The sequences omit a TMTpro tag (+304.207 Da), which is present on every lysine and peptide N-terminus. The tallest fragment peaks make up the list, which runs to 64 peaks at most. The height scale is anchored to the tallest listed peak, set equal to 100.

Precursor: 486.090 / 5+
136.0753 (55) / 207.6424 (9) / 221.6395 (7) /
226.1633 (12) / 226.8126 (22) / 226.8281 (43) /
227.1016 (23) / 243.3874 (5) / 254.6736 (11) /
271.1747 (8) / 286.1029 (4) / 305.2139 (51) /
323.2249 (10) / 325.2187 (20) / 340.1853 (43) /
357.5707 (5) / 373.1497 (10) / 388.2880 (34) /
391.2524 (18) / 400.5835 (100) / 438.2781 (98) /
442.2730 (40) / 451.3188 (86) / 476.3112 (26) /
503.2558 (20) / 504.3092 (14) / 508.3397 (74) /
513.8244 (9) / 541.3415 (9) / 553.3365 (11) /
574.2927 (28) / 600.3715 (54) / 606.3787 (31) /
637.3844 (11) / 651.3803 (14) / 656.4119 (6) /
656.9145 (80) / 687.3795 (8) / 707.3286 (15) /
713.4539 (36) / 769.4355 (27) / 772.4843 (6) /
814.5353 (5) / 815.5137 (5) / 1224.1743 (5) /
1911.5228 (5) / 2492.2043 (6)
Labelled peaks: {"451.32": "y1 +K", "226.16": "y1 2+", "508.34": "y2 +G", "254.67": "y2 2+", "637.38": "y3 +E", "442.27": "b1 +H", "221.64": "b1 2+", "541.34": "b2 +V", "271.17": "b2 2+", "325.22": "b3 3+ +K", "357.57": "b4 3+ +P", "600.37": "b5 2+ +E", "400.58": "b5 3+", "656.91": "b6 2+ +L", "438.28": "b6 3+", "713.45": "b7 2+ +I", "227.10": "PE internal", "340.19": "PEL internal", "772.48": "KPEL internal", "136.08": "imm. Y", "305.21": "cleaved tag"}
Plausible peptides:
1. HVKPELIYSNEGK	0.99
Modified residues: only the fixed ones
Molecular formula: C92[13C]21H183N21[15N]6O30
Monoisotopic mass: 2425.4151 Da
Matched intensity: 68%
Cleavages seen: 10 of 12
Protein: Uncharacterized protein (Bd0857, Q6MPJ6)
Position in protein: 207-219
Species: Bdellovibrio bacteriovorus
Neutral mass: 2425.414 Da

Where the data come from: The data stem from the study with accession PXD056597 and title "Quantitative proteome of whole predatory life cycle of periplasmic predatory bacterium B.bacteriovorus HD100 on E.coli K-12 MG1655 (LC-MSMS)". The sample was obtained from Bdellovibrio bacteriovorus HD100. Recorded for this sample: strain: HD100 and K-12 MG1655; material: cell pellet; genotype: wild type; medium: Ca/HEPES buffer. Digest: trypsin. These spectra were measured on Orbitrap Fusion Lumos.